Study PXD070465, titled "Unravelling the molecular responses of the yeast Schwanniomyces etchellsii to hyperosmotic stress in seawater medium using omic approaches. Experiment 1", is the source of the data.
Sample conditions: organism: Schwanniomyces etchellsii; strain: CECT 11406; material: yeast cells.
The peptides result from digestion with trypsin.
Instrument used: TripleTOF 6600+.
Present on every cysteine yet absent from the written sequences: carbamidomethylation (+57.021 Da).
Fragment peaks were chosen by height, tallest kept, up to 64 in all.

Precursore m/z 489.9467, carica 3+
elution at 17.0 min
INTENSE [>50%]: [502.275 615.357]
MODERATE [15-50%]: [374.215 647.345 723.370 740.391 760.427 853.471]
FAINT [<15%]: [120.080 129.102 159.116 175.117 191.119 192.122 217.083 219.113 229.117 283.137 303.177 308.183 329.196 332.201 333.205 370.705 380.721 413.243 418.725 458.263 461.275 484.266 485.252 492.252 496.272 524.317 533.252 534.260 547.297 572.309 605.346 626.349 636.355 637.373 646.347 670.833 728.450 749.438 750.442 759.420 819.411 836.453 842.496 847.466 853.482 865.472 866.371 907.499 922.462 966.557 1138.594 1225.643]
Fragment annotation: y1 (175.12); b2 (217.08); y2 (303.18); y5^2+ (308.18); b7^2+ (370.71); y3 (374.22); b8-17^2+ (418.73); b4 (458.26); p-17^3+ (484.27); y4-17 (485.25); y4 (502.28); y5 (615.36); b6 (626.35); PANLLQ internal (637.37); b7-17 (723.37); y6 (728.45); b7 (740.39); b8-17 (836.45); y7 (842.50); b8 (853.48); b9 (966.56)
Candidate sequences:
1) SEKLPANLLQAQR | 99%
Mods: none | Monoisotopic mass: 1466.8205 Da | Share of listed intensity explained: 56% | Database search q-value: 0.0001 | Order not shown by the fragments: S1-E2, K3-L4, P5-A6